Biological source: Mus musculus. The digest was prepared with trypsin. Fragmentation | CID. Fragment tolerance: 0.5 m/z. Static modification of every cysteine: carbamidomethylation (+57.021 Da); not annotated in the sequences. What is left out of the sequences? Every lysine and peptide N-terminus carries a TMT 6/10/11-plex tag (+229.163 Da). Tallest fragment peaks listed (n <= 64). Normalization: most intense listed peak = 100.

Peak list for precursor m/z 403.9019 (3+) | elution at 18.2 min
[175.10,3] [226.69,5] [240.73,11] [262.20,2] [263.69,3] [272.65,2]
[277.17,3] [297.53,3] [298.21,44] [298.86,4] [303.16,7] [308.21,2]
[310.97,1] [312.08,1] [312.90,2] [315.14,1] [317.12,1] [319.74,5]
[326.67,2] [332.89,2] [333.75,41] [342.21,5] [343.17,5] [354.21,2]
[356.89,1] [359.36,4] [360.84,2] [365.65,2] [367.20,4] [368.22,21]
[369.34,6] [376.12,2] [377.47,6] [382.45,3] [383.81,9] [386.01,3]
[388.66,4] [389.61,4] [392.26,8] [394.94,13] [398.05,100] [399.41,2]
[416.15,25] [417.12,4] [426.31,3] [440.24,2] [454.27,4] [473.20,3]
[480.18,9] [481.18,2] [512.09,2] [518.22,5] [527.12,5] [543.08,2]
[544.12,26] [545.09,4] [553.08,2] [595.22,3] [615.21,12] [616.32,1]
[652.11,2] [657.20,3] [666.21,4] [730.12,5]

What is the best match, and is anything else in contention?
IHDAQLQR
Assignment confidence: confident, 99%

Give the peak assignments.
175.10 [y1] | 240.73 [b2(2+)] | 298.21 [b3(2+)] | 303.16 [y2] | 308.21 [y5(2+)] | 333.75 [b4(2+)] | 343.17 [b1] | 416.15 [y3] | 417.12 [y3 M+1] | 454.27 [b6(2+)] | 480.18 [b2] | 481.18 [b2 M+1] | 518.22 [b7(2+)] | 544.12 [y4] | 545.09 [y4 M+1] | 595.22 [b3] | 615.21 [y5] | 616.32 [y5 M+1] | 666.21 [b4]

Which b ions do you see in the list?
b1, b2, b3, b4, b6 and b7.

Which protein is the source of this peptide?
Aspartate--tRNA ligase, mitochondrial (Dars2, Q8BIP0), residues 542 to 549.

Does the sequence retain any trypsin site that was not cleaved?
None were missed.

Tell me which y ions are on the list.
y1, y2, y3, y4 and y5.